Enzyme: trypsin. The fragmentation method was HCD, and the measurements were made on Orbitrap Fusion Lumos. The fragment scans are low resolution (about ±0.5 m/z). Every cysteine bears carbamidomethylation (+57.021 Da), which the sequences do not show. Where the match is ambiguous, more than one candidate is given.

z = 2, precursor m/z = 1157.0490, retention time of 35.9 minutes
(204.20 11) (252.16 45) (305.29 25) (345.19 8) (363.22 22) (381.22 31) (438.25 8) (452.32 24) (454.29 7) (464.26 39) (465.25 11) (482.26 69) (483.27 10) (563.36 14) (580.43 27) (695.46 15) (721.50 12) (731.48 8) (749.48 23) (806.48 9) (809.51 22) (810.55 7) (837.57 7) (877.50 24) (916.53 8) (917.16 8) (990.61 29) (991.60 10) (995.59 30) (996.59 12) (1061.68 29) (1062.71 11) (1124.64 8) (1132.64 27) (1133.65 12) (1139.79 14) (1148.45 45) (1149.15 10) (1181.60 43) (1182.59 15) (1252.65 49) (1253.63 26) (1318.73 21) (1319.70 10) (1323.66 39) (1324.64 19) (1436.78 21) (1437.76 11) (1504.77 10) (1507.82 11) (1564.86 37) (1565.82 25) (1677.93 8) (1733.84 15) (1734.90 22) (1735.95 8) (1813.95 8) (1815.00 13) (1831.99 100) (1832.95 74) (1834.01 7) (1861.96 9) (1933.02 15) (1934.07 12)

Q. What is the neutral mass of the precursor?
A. 2312.083 Da, which is the difference m/z − 1.00728 multiplied by 2.

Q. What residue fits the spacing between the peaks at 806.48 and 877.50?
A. The observed gap, 71.02, agrees with the residue mass of alanine (A), 71.04.

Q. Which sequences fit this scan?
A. HNETPGLGALAAGEWNDQFTGK, secure

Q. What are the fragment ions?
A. 1831.99 (y18), 1832.95 (y18 13C), 482.26 (b4), 1252.65 (y11), 252.16 (b2), 1148.45 (precursor-18^2+), 1181.60 (y10), 1323.66 (y12), 464.26 (b4-18), 1564.86 (y15), 381.22 (b3), 995.59 (y8), 990.61 (b10), 1061.68 (b11), 1132.64 (b12), 580.43 (y5), 1253.63 (y11 13C), 1565.82 (y15 13C), 305.29 (y3), 877.50 (b9), 452.32 (y4), 749.48 (b7), 363.22 (b3-18), 1734.90 (y17), 809.51 (y7), 1436.78 (y13), 1318.73 (b14), 1324.64 (y12 13C), 1933.02 (y19), 1733.84 (b17), 1182.59 (y10 13C), 695.46 (y6), 563.36 (y5-17), 1815.00 (y18-17), 996.59 (y8 13C), 1934.07 (y19 13C), 1133.65 (b12 13C), 721.50 (a7), 204.20 (y2), 1062.71 (b11 13C), 1437.76 (y13 13C), 1507.82 (y14), 1504.77 (b15), 991.60 (b10 13C), 483.27 (b4 13C), 1319.70 (b14 13C), 806.48 (b8), 1861.96 (b18), 916.53 (y18^2+), 1813.95 (y18-18), 1124.64 (y9), 1677.93 (y16), 731.48 (b7-18), 1735.95 (y17 13C), 454.29 (a4), 810.55 (y7 13C)

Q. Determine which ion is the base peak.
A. You are looking at y18 at m/z 1831.99, which corresponds to the last 18 residues (PGLGALAAGEWNDQFTGK), charge 1+.

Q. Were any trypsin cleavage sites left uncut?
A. No.

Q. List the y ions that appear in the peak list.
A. y2, y3, y4, y5, y6, y7, y8, y9, y10, y11, y12, y13, y14, y15, y16, y17, y18 and y19.

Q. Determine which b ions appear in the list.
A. b2, b3, b4, b7, b8, b9, b10, b11, b12, b14, b15, b17 and b18.